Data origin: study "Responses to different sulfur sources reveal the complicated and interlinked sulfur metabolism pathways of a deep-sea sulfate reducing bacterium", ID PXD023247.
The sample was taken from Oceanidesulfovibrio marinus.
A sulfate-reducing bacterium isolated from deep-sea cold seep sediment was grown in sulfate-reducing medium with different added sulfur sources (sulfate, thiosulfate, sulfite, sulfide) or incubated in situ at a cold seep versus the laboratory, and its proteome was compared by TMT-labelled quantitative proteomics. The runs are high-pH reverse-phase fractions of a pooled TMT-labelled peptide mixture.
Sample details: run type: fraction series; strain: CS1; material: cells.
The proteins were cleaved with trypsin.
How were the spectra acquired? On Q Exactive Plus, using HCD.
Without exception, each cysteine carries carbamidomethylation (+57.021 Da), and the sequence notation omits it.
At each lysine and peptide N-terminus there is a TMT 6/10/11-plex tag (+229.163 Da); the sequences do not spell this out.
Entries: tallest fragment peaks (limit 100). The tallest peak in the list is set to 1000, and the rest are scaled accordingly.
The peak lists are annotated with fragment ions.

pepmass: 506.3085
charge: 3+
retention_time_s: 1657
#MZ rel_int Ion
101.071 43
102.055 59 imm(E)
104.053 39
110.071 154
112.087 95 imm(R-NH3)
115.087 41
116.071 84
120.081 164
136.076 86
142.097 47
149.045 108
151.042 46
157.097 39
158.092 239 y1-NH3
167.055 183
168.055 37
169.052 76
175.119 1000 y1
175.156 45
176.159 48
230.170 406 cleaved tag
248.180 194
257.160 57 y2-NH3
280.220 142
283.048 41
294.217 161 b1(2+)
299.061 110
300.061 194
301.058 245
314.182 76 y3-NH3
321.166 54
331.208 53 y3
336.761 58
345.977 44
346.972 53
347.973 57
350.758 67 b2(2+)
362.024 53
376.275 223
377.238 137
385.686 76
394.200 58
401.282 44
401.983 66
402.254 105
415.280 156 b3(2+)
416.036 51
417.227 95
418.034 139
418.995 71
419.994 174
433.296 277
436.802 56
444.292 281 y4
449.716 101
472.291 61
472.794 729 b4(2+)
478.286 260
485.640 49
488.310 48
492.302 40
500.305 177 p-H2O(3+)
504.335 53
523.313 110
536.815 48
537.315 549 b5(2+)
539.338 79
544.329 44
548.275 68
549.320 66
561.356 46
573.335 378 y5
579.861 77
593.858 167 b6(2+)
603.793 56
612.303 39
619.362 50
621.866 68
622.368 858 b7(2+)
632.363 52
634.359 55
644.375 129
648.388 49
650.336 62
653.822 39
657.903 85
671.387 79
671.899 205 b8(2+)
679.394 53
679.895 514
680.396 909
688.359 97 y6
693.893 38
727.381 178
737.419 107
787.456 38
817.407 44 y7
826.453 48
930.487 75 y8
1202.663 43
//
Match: KLEDELGVR
Reliability: 99%
Modified residues: only the fixed ones; Intensity explained: 43%; Bonds covered: 8 of 8